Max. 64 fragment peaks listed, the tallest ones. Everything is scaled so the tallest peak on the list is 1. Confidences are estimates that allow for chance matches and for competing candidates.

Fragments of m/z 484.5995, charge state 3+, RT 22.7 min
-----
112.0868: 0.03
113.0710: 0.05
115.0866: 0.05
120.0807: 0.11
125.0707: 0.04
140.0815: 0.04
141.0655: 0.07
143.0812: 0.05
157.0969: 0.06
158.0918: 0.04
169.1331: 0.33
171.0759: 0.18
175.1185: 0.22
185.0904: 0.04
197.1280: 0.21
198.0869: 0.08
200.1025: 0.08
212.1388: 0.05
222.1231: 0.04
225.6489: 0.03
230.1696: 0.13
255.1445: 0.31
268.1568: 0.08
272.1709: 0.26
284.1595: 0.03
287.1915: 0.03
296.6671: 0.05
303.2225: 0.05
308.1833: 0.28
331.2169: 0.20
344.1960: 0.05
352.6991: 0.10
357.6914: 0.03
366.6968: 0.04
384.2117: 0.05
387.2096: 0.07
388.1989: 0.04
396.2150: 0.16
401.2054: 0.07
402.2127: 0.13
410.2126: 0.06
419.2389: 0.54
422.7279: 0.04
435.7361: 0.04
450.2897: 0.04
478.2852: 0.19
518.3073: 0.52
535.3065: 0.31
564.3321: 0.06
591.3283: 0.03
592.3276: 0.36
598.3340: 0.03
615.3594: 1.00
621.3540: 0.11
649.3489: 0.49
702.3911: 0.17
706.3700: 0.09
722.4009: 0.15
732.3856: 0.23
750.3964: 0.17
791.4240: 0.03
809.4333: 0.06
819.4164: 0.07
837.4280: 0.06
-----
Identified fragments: 175.1185 is y1 +R, 272.1709 is y2 +P, 419.2389 is y3 +F, 518.3073 is y4 +V, 615.3594 is y5 +P, 308.1833 is y5^2+, 702.3911 is y6 +S, 331.2169 is b1 +[TMT6plex]-T, 478.2852 is b2 +F, 535.3065 is b3 +G, 592.3276 is b4 +G, 649.3489 is b5 +G, 750.3964 is b6 +T, 837.4280 is b7 +S, 158.0918 is y1-NH3, 255.1445 is y2-NH3, 402.2127 is y3-NH3, 598.3340 is y5-NH3, 732.3856 is b6-H2O, 819.4164 is b7-H2O, 303.2225 is a1, 450.2897 is a2, 564.3321 is a4, 621.3540 is a5, 722.4009 is a6, 809.4333 is a7, 157.0969 is int(SP-CO), 169.1331 is int(PV-CO), 185.0904 is int(SP), 197.1280 is int(PV), 284.1595 is int(SPV), 344.1960 is int(PVF), 112.0868 is immonium R-NH3, 120.0807 is immonium F, 230.1696 is tag ion
Top hit: [TMT6plex]-TFGGGTSPVFPR [very strong]
Formula: C64[13C]4H103N16[15N]O18
Monoisotopic mass: 1450.7772 Da
Precursor mass error: -0.3 ppm
Explained intensity: 80%
Backbone bonds with an ion: 11 of 11
Neutral mass: 1450.777 Da

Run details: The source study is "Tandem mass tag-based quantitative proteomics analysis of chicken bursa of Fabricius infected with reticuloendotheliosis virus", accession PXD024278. The sample under study is from Gallus gallus. Conditions of this sample: strain: specific-pathogen-free chicken; material: bursa of Fabricius; fraction: 8. Protein cleavage by trypsin. Instrument used: Q Exactive Plus. Fragmentation used: HCD.